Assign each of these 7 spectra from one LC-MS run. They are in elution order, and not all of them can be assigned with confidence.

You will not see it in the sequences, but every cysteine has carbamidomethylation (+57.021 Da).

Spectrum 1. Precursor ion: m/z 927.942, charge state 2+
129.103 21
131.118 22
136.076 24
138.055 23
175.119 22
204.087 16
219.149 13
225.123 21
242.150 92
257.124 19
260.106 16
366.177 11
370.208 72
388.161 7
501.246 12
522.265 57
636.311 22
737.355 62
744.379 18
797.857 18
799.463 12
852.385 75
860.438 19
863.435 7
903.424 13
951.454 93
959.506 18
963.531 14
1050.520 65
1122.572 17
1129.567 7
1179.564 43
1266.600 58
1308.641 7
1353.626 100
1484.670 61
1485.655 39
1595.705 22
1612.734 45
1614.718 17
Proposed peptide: IQQMSSEVVDTNPYSR with an M+1 precursor (almost certain, 99%)
Calculated mass: 1852.8625 Da
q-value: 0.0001
Fragment matches: 136.08 -> Y immonium; 175.12 -> y1; 225.12 -> b2-NH3; 242.15 -> b2; 257.12 -> int(QQ); 260.11 -> int(QM); 370.21 -> b3; 501.25 -> b4; 522.27 -> y4; 636.31 -> y5; 737.36 -> y6; 797.86 -> y14-H2O++; 852.39 -> y7; 903.42 -> b8; 951.45 -> y8; 1050.52 -> y9; 1179.56 -> y10; 1266.60 -> y11; 1353.63 -> y12; 1484.67 -> y13; 1595.71 -> y14-NH3; 1612.73 -> y14

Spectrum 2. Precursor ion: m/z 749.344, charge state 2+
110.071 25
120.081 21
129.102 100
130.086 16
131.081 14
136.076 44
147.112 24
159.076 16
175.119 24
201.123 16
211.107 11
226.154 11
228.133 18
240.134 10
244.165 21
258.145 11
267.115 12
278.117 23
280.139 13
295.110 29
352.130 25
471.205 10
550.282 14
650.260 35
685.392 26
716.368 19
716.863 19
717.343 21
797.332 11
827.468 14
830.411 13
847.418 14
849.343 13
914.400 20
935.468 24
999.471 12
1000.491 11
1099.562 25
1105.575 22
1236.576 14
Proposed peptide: SKEQLNFPM[Oxidation]QCV with an M+1 precursor (about even, 55%)
Fragment matches: 120.08 -> F immonium; 278.12 -> y2; 650.26 -> y5; 797.33 -> y6; 830.41 -> b7-NH3; 847.42 -> b7

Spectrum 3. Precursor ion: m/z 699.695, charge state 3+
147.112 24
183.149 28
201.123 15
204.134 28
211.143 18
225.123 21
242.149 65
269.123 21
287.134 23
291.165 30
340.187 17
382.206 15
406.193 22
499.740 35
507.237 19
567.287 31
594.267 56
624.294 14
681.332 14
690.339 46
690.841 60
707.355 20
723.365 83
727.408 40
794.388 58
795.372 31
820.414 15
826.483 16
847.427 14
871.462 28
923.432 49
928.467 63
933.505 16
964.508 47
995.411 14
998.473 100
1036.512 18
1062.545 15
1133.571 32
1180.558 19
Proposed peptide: LQPGPKEDVPLESLSTN[Deamidated]GSK (almost certain, 98%)
Calculated mass: 2096.0637 Da
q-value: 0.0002
Fragment matches: 147.11 -> y1; 183.15 -> int(PL-CO); 201.12 -> int(SL); 211.14 -> int(PL); 225.12 -> b2-NH3; 242.15 -> b2; 291.17 -> y3; 340.19 -> int(PLE); 406.19 -> y4; 507.24 -> y5; 567.29 -> y11++; 594.27 -> y6; 624.29 -> int(PGPKED); 707.36 -> y7; 794.39 -> y8; 847.43 -> b8-H2O; 923.43 -> y9; 928.47 -> y18++; 964.51 -> b9; 1036.51 -> y10; 1133.57 -> y11

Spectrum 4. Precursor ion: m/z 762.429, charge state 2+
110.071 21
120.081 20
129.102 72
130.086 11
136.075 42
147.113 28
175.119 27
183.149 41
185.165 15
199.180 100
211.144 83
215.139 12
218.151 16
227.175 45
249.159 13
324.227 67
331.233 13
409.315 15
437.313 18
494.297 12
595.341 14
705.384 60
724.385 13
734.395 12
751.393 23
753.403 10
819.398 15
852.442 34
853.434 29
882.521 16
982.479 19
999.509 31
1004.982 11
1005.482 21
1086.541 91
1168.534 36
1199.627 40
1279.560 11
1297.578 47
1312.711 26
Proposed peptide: IPLISFTGSTSSGKK with an M+1 precursor (almost certain, 99%)
Calculated mass: 1521.8403 Da
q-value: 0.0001
Fragment matches: 120.08 -> F immonium; 129.10 -> y1-H2O; 130.09 -> y1-NH3; 147.11 -> y1; 183.15 -> a2; 199.18 -> int(LI-CO); 211.14 -> b2; 227.18 -> int(LI); 324.23 -> b3; 409.32 -> a4; 437.31 -> b4; 705.38 -> y14++; 751.39 -> y8; 852.44 -> y9; 982.48 -> y10-NH3; 999.51 -> y10; 1086.54 -> y11; 1199.63 -> y12; 1312.71 -> y13

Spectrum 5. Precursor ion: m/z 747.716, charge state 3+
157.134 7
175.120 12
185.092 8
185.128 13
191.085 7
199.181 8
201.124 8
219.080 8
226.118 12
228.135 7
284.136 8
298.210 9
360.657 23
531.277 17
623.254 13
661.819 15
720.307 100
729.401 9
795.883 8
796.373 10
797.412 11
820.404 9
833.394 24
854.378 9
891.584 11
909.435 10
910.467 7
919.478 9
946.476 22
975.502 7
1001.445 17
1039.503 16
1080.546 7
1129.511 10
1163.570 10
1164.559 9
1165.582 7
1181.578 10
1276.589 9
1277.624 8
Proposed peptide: ALIAEGQNPGETLIIPSGGSCR with an M+1 precursor (highly likely, 90%)
Calculated mass: 2239.1267 Da
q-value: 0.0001
Fragment matches: 157.13 -> a2; 175.12 -> y1; 185.09 -> int(PS); 185.13 -> b2; 298.21 -> b3; 360.66 -> y7++; 623.25 -> y6; 720.31 -> y7; 797.41 -> b8; 833.39 -> y8; 946.48 -> y9; 1163.57 -> b12-H2O; 1164.56 -> b12-NH3; 1181.58 -> b12; 1277.62 -> b13-NH3

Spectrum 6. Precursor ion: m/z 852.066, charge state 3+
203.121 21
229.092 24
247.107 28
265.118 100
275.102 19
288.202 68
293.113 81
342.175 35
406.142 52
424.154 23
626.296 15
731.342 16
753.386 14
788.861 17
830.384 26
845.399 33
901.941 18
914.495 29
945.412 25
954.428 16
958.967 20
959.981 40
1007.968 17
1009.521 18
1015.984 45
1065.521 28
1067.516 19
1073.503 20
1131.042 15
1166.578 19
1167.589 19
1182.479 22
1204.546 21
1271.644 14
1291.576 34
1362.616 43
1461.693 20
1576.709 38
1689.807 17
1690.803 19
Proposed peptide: EYMVNNLIDVASMKDGFSFNMK with an M+1 precursor (almost certain, 99%)
Calculated mass: 2552.1750 Da
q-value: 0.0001
Fragment matches: 229.09 -> int(NN); 265.12 -> a2; 275.10 -> b2-H2O; 293.11 -> b2; 342.18 -> int(NNL); 406.14 -> b3-H2O; 424.15 -> b3; 626.30 -> y5; 731.34 -> y13++; 788.86 -> y14++; 830.38 -> y7; 845.40 -> y15++; 901.94 -> y16++; 945.41 -> y8; 958.97 -> y17++; 1007.97 -> b18++; 1015.98 -> y18++; 1065.52 -> y19++; 1073.50 -> y9; 1131.04 -> y20++; 1204.55 -> y10; 1291.58 -> y11; 1362.62 -> y12; 1461.69 -> y13; 1576.71 -> y14; 1689.81 -> y15; 1690.80 -> y15 M+1

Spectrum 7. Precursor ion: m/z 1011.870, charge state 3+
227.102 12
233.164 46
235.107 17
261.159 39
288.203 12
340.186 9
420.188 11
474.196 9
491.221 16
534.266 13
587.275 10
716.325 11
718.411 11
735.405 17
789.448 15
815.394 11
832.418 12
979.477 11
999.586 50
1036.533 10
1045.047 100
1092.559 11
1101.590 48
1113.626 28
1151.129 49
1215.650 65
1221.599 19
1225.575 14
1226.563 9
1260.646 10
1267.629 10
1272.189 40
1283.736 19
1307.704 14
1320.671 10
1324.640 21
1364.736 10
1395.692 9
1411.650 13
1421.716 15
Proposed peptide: AYANALEVIPSTLAENAGLNPIATVTELR plus a sodium ion in place of a proton (+21.982 Da), site not determined (highly likely, 90%)
Fragment matches: 235.11 -> b2; 288.20 -> y2; 420.19 -> b4; 474.20 -> b5-NH3; 491.22 -> b5; 587.28 -> b6-NH3; 716.33 -> b7-NH3; 718.41 -> y6; 789.45 -> y7; 815.39 -> b8-NH3; 832.42 -> b8; 999.59 -> y9; 1036.53 -> y20-NH3++; 1045.05 -> y20++; 1101.59 -> y21++; 1113.63 -> y10; 1151.13 -> y22++; 1215.65 -> y23++; 1272.19 -> y24++; 1283.74 -> y12; 1307.70 -> y25++; 1364.74 -> y26++

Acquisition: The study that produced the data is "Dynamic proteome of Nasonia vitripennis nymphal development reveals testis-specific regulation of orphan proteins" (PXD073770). Organism: Nasonia vitripennis. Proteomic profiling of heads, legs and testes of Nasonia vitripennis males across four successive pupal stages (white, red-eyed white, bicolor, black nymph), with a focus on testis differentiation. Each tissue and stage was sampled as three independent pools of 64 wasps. Digestion enzyme: trypsin. Measured on Q Exactive HF.